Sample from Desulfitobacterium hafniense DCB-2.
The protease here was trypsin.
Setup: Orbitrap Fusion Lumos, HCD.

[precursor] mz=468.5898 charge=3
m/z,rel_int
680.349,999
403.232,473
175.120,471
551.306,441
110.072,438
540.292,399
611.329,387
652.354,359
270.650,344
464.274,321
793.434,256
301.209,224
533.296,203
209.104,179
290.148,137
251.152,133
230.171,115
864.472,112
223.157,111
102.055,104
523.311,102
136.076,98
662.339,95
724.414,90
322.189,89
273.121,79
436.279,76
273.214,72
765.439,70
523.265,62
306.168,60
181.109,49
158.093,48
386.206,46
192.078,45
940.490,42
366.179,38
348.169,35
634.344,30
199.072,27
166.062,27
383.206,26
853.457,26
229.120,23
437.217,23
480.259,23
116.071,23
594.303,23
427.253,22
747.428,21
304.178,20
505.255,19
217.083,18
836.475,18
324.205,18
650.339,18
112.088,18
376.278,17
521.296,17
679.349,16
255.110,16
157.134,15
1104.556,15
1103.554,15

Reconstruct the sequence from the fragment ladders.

Given a precursor m/z of 468.5898 and a charge of 3+, the neutral mass equals 1402.748 Da.

The y ions, taken from the C-terminus, build up from water plus a proton (19.018):
y1 175.120: +156.102 = R
y2 290.148: +115.028 = D
y3 403.232: +113.084 = L/I
y4 540.292: +137.060 = H
y5 611.329: +71.037 = A
y6 724.414: +113.085 = L/I
y7 853.457: +129.043 = E
y8 940.490: +87.033 = S
y9 1103.554: +163.064 = Y
Delta (MH+ - last y): 300.20 = A with the terminal +229.16

For the b series, read from the N-terminus and start from a proton (1.007):
b1 301.209: +300.202 = A with the terminal +229.16
b2 464.274: +163.065 = Y
b3 551.306: +87.032 = S
b4 680.349: +129.043 = E
b5 793.434: +113.085 = L/I
b6 864.472: +71.038 = A

The spectrum is assigned to (tmt)-AYSELAHLDR, calculated mass 1402.741 Da. The mass differences alone cannot distinguish L from I.

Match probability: 99%
Assigned peaks: imm. E (102.055), imm. H (110.072), imm. R-NH3 (112.088), imm. Y (136.076), y1-NH3 (158.093), y1 (175.120), AH-CO internal (181.109), SE-H2O internal (199.072), AH internal (209.104), SE internal (217.083), HL-CO internal (223.157), LD internal (229.120), cleaved tag (230.171), HL internal (251.152), y4 2+ (270.650), y2-NH3 (273.121), a1 (273.214), y2 (290.148), b1 (301.209), y5 2+ (306.168), LAH internal (322.189), HLD internal (366.179), y3-NH3 (386.206), y3 (403.232), a2 (436.279), AHLD internal (437.217), b2 (464.274), y4-NH3 (523.265), a3 (523.311), b3-H2O (533.296), y4 (540.292), b3 (551.306), y5-NH3 (594.303), y5 (611.329), a4 (652.354), b4-H2O (662.339), b4 (680.349), y6 (724.414), a5 (765.439), b5 (793.434), a6 (836.475), y7 (853.457), b6 (864.472), y8 (940.490), y9 (1103.554), y9 isotope (1104.556)